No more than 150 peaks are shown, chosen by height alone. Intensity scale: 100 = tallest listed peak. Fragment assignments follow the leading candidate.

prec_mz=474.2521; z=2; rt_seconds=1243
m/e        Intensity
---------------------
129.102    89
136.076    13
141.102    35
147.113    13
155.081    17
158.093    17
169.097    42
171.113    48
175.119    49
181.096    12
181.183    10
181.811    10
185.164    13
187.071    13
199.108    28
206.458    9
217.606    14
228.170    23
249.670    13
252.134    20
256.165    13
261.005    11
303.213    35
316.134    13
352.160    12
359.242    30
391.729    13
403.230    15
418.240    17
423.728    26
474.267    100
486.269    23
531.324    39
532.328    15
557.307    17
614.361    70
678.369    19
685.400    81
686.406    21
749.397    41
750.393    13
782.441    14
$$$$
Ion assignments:
147.11 y1 +K
303.21 y2 +R
418.24 y3 +D
531.32 y4 +I
749.40 y6 +AM[Oxidation]
423.73 y7++ +P
199.11 b2 +TP
129.10 y1-H2O
614.36 y5-CH4SO
685.40 y6-CH4SO
391.73 y7-CH4SO++
181.10 b2-H2O
252.13 b3-H2O
171.11 a2
316.13 int. PAM[Oxidation]
532.33 y4 isotope
686.41 y6-CH4SO isotope
750.39 y6 isotope
Likeliest peptide: TPAM[Oxidation]IDRK
Estimated probability: 99%
Elemental formula: C39H70N12O13S
Calculated monoisotopic mass: 946.4906 Da
Intensity explained: 53%
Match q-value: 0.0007
Specificity: one end was not made by the enzyme
Residues whose order the peaks leave open: A3-M4

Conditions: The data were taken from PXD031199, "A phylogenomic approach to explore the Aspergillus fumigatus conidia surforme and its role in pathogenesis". Conditions of this sample: material: conidial surface peptides (trypsin shaving); medium: potato dextrose agar. enzyme=trypsin. Instrument for these spectra: Q Exactive HF.